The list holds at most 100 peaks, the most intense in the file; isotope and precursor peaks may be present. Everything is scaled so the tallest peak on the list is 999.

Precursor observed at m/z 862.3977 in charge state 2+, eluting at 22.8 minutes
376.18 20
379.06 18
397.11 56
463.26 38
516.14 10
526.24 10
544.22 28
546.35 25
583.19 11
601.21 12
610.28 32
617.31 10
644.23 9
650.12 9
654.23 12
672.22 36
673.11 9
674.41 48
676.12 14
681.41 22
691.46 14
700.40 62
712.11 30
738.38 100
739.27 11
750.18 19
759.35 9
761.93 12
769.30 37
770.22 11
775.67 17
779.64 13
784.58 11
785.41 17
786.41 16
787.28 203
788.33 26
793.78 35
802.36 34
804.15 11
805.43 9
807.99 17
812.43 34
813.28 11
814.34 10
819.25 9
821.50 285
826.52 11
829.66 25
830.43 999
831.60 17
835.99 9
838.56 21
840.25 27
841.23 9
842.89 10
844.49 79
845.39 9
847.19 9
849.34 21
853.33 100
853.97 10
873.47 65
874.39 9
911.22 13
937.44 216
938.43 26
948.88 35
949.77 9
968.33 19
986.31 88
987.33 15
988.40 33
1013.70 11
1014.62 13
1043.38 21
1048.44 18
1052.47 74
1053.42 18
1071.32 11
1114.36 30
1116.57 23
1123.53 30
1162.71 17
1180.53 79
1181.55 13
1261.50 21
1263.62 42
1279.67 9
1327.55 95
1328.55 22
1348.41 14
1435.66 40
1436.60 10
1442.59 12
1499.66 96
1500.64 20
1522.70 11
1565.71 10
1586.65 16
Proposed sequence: HSGDFGADAQGAM(ox)SK(tmt)
P(correct): 99%
Also possible: -
Chemical formula: C68[13C]4H111N20[15N]O26S | Monoisotopic mass: 1722.7834 Da | Precursor error: -1.5 ppm | Cleavages seen: 12 of 14 | From protein: Myoglobin (Mb, P04247) | Residues: 120-134 | Species: Mus musculus | Order taken from the database: G3-D4, A9-Q10
Assigned peaks:
y1: 376.18
b4: 397.11
y2: 463.26
b5: 544.22
y3: 610.28
b7: 672.22
b7 iso1: 673.11
y4: 681.41
y5: 738.38
y5 iso1: 739.27
b8-H2O: 769.30
b8-H2O iso1: 770.22
b8: 787.28
b8 iso1: 788.33
y14²⁺: 793.78
b9-H2O: 840.25
b9-H2O iso1: 841.23
y6-NH3: 849.34
p-H2O²⁺: 853.33
y7: 937.44
y7 iso1: 938.43
b10: 986.31
b10 iso1: 987.33
b11: 1043.38
y8: 1052.47
y8 iso1: 1053.42
b12: 1114.36
y9: 1123.53
y10: 1180.53
y10 iso1: 1181.55
b13: 1261.50
y11: 1327.55
y11 iso1: 1328.55
y13: 1499.66
y13 iso1: 1500.64

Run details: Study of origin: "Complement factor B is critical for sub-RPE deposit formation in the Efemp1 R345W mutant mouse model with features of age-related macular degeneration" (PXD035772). The sample originates from Mus musculus. The protease used was trypsin. MS instrument: Orbitrap Fusion Lumos | fragmentation: CID. Expect fragment mass errors of up to 0.5 m/z.